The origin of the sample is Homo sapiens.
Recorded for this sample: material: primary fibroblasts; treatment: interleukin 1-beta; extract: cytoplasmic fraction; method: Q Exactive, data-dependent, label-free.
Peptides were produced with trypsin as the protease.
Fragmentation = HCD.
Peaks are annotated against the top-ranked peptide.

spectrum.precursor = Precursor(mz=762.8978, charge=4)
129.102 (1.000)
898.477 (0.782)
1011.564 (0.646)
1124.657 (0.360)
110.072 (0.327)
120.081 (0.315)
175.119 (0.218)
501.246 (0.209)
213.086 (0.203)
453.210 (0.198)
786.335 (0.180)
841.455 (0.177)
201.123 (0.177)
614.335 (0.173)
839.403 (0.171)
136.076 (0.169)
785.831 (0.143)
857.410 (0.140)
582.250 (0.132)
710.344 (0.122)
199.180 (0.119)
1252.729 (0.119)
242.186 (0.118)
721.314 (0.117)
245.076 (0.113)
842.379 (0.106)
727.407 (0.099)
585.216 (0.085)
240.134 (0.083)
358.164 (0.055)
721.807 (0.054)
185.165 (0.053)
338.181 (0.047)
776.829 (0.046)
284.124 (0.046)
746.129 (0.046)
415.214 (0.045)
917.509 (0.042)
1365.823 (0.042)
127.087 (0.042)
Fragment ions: 175.12 y1 +R, 338.18 y2 +Y, 501.25 y3 +Y, 614.34 y4 +L, 727.41 y5 +L, 841.46 y6 +N, 898.48 y7 +G, 1011.56 y8 +I, 1124.66 y9 +I, 1252.73 y10 +K, 1365.82 y11 +L, 453.21 b4, 582.25 b5 +E, 710.34 b6 +K, 857.41 b7 +F, 721.31 b13^2, 785.83 b14^2 +E, 842.38 b15^2 +L, 917.51 y15-18^2, 839.40 b7-18, 776.83 b14-18^2, 201.12 internal-SL, 213.09 internal-PD, 242.19 internal-LK, 245.08 internal-ED, 284.12 internal-PDA, 585.22 internal-PDAGED, 110.07 Imm-H, 120.08 Imm-F, 136.08 Imm-Y, 786.34 b14^2 iso1
Peptide call: DSLHEKFPDAGEDELLKIIGNLLYYR [0.99]
Mods: none
Elemental formula: C139H214N34O43
Monoisotopic mass: 3047.5604 Da
Error: +0.6 ppm
Protein: Ras GTPase-activating-like protein IQGAP1 (IQGAP1, P46940)
Position in protein: 1169-1194
Neutral mass: 3047.562 Da
Order not fixed by the main ion series: D1-H4, P8-D13